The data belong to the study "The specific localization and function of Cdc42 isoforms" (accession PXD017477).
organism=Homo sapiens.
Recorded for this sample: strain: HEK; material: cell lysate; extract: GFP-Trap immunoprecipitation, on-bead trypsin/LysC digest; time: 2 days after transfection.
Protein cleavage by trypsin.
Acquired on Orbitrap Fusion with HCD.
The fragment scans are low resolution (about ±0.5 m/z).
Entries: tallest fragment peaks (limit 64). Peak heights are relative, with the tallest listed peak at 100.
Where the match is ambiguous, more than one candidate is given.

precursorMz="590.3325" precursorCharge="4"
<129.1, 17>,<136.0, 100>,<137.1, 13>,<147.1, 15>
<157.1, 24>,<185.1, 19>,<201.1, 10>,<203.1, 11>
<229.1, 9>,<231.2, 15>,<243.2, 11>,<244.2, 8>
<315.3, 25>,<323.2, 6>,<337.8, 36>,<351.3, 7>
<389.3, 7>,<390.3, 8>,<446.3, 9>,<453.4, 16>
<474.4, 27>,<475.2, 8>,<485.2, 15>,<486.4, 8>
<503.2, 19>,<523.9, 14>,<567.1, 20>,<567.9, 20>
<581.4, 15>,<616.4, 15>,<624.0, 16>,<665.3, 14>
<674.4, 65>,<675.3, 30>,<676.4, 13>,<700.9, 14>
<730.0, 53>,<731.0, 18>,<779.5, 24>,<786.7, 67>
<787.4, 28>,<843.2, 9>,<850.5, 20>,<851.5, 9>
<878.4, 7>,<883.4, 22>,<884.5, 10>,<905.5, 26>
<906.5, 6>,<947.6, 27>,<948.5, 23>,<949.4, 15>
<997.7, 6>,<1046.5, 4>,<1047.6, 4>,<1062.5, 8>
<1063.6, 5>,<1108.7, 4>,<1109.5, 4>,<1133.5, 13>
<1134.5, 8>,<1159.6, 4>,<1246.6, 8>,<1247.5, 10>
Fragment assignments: 147.1 y1, 315.3 y3, 446.3 y4, 674.4 y6, 337.8 y6^2, 787.4 y7, 231.2 b2, 883.4 b8, 1108.7 b10, 730.0 b14^2, 786.7 b15^2, 843.2 b16^2, 129.1 y1-H2O, 201.1 y2-NH3, 203.1 a2, 675.3 y6 13C, 884.5 b8 13C
ID: TEQLRGPTPKPPGVILPMMPAK
P(correct): 90%
Mods: none
Explained intensity: 38%
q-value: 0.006
Taxon: Homo sapiens
Neutral mass: 2357.301 Da
Order not shown by the fragments: T1-E2, Q3-T8, P9-K10, P11-V14, P17-M18, P20-A21